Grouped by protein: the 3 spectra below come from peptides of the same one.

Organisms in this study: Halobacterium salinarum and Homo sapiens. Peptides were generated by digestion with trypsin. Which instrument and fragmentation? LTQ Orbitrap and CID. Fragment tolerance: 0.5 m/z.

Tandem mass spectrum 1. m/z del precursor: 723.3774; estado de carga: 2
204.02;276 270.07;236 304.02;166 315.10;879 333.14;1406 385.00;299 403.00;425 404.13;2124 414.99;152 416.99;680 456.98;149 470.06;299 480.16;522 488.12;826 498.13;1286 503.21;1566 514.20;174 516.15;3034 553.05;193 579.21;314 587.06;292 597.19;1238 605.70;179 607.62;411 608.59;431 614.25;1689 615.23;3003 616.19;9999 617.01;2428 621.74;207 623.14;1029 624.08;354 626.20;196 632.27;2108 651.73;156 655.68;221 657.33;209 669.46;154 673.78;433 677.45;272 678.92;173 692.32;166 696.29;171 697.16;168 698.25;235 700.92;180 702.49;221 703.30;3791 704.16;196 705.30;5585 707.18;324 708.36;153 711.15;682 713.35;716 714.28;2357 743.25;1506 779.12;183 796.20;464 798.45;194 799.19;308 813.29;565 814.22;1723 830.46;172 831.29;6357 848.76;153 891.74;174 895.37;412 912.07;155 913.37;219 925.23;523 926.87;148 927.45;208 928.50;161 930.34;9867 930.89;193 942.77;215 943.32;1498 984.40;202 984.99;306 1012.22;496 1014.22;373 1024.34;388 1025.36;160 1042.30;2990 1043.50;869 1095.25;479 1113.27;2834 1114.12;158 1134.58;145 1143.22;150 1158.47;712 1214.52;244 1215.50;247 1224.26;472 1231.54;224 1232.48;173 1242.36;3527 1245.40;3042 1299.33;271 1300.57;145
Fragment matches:
- y9, 930.34
- y8, 831.29
- y7, 703.30
- b12, 1242.36
- y12, 1245.40
- b5, 516.15
- b6, 615.23
- b10, 1042.30
- b11, 1113.27
- prec-H2O^2, 714.28
- y4, 404.13
- y6, 632.27
- b8, 814.22
- y6-H2O or y12-H2O^2, 614.25
- y5, 503.21
- b7, 743.25
- b9, 943.32
- y3, 333.14
- b5-H2O, 498.13
- b6-H2O, 597.19
- y12^2, 623.14
- y3-H2O, 315.10
- a5, 488.12
- y11, 1158.47
- y8-H2O, 813.29
- b9-H2O, 925.23
- b8-H2O, 796.20
- y13^2, 673.78
- b4, 403.00
- b10-H2O, 1024.34
- b4-H2O, 385.00
- y2, 204.02
- b13, 1299.33
- a12, 1214.52
- b3-H2O, 270.07
- y9-NH3, 913.37
- y7+i, 704.16
- b11+i, 1114.12
Putative peptide: VTSDIVQAEVAEGK, probability 0.99

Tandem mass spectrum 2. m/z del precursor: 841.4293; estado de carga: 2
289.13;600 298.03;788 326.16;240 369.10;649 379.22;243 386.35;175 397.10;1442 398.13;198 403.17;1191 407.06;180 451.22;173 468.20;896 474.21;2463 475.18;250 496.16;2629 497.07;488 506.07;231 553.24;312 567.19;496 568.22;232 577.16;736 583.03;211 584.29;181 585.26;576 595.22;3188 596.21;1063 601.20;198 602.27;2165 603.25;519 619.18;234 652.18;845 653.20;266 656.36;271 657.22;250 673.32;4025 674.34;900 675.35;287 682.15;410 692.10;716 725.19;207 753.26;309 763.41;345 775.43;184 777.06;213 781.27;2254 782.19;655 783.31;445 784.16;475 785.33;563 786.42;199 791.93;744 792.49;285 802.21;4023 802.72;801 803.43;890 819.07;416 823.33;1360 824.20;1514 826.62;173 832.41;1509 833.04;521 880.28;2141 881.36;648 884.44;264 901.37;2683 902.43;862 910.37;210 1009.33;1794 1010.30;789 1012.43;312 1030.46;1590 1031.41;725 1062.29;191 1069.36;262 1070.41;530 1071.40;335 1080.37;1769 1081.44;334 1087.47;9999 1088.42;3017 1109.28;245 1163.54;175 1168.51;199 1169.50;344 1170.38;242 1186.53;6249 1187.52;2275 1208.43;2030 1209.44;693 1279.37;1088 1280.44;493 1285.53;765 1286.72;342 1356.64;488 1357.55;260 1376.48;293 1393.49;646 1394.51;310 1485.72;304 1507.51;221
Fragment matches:
- y11, 1087.47
- y12, 1186.53
- y7, 673.32
- y8, 802.21
- b6, 595.22
- y11+i, 1088.42
- y9, 901.37
- b5, 496.16
- y5, 474.21
- y12+i, 1187.52
- b8, 781.27
- y6, 602.27
- b9, 880.28
- b12, 1208.43
- b10, 1009.33
- b11, 1080.37
- y10, 1030.46
- prec-H2O^2, 832.41
- b4, 397.10
- y4, 403.17
- b13, 1279.37
- b6+i, 596.21
- y7+i, 674.34
- a5, 468.20
- y9+i, 902.43
- b7, 652.18
- b10+i, 1010.30
- a3, 298.03
- y13, 1285.53
- y16^2, 791.93
- b6-H2O, 577.16
- y10+i, 1031.41
- b12+i, 1209.44
- b8+i, 782.19
- a4, 369.10
- b9+i, 881.36
- b14, 1393.49
- y3, 289.13
- y8-NH3, 785.33
- y11-NH3, 1070.41
- y6+i, 603.25
- a6, 567.19
- b13+i, 1280.44
- b5+i, 497.07
- y14, 1356.64
- b8-H2O, 763.41
- y12-NH3, 1169.50
- y13+i, 1286.72
- y11-NH3+i, 1071.40
- b11+i, 1081.44
- y10-H2O, 1012.43
- b14+i, 1394.51
- y15, 1485.72
- b14-NH3, 1376.48
- b7+i, 653.20
- y11-H2O, 1069.36
- y14+i, 1357.55
- y5+i, 475.18
- b4-H2O, 379.22
- y12-NH3+i, 1170.38
- b3, 326.16
- b16, 1507.51
- y8-NH3+i, 786.42
- y12-H2O, 1168.51
- b4+i, 398.13
Putative peptide: VPEAVVGEVEAQANGGR, probability 0.99

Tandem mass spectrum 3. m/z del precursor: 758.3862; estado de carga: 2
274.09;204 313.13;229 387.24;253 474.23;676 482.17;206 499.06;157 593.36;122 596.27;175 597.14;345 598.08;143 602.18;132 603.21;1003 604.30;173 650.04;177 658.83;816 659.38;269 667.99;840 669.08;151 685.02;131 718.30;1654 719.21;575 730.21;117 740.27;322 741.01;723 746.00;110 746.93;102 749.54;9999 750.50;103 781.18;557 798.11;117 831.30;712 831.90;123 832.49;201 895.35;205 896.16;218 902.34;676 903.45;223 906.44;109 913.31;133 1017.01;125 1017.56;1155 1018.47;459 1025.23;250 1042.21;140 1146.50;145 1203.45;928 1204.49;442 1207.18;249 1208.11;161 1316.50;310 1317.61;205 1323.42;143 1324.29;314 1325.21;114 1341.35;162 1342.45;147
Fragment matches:
- prec-H2O^2, 749.54
- y6, 718.30
- y9, 1017.56
- y5, 603.21
- y11, 1203.45
- y12^2, 658.83
- y7, 831.30
- y4, 474.23
- y8, 902.34
- y6+i, 719.21
- b8-NH3, 781.18
- y9+i, 1018.47
- y11+i, 1204.49
- b6-NH3, 597.14
- y12, 1316.50
- y3, 387.24
- b10-NH3, 1025.23
- b3, 313.13
- y8+i, 903.45
- b9-NH3, 896.16
- b5-NH3, 482.17
- y12+i, 1317.61
- b9-H2O, 895.35
- y2, 274.09
- y5+i, 604.30
- b6-NH3+i, 598.08
- b9, 913.31
Putative peptide: QAIGEDALDESLVR, probability 0.99

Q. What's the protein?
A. ArNOG04375 family protein (Homolog to PilT-typeATPase) (VNG_2615C, Q9HMB8, Halobacterium salinarum).

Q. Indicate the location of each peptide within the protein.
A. VPEAVVGEVEAQANGGR (31-47), VTSDIVQAEVAEGK (107-120), QAIGEDALDESLVR (171-184).

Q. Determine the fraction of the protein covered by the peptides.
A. In residues: 45 of 619, or 7%.